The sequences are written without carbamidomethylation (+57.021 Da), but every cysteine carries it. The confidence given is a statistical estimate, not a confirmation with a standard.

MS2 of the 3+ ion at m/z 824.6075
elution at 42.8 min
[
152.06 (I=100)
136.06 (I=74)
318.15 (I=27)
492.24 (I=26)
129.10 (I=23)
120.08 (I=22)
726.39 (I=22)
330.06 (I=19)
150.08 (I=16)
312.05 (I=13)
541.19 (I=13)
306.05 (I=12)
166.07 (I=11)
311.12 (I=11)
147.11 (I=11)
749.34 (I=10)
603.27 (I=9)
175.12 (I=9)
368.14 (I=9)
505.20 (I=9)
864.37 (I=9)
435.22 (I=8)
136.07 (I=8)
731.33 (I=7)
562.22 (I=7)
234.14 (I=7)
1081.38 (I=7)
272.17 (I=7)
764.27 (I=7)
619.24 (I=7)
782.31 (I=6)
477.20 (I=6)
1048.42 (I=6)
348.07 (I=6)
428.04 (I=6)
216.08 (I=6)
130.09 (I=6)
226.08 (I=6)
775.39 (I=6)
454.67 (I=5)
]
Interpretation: [Acetyl]-MHGHGGYDS[Phospho]DFS[Phospho]DDEQGGGSSK
Estimated probability: 0.99
Modified residues: acetylation on the N-terminus, phosphorylation on S9 and phosphorylation on S12
Mass error: -1.6 ppm
Bonds covered: 12 of 21
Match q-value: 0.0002
From protein: Protein FRA10AC1 homolog (Fra10ac1, Q8BP78)
Residues: 1-22
Measured neutral mass: 2470.801 Da
Order taken from the database: M1-H2, D8-D13, E15-Q16, G18-S20
Fragment annotation:
147.11  y1+
234.14  y2+
435.22  y5+
492.24  y6+
749.34  y8+
864.37  y9+
311.12  b2+
368.14  b3+
505.20  b4+
562.22  b5+
619.24  b6+
782.31  b7+
129.10  y1-H2O+
130.09  y1-NH3+
603.27  y7-NH3+
731.33  y8-H2O+
1048.42  y11-H3PO4+
1081.38  b10-H3PO4+
541.19  b10-H3PO4++
477.20  a4+
120.08  immonium F
136.07  immonium Y

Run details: The sample was obtained from Mus musculus. Recorded for this sample: extract: phosphopeptides (titanium dioxide enrichment). The protein sample was treated with trypsin for digestion. Instrument of acquisition: Q Exactive.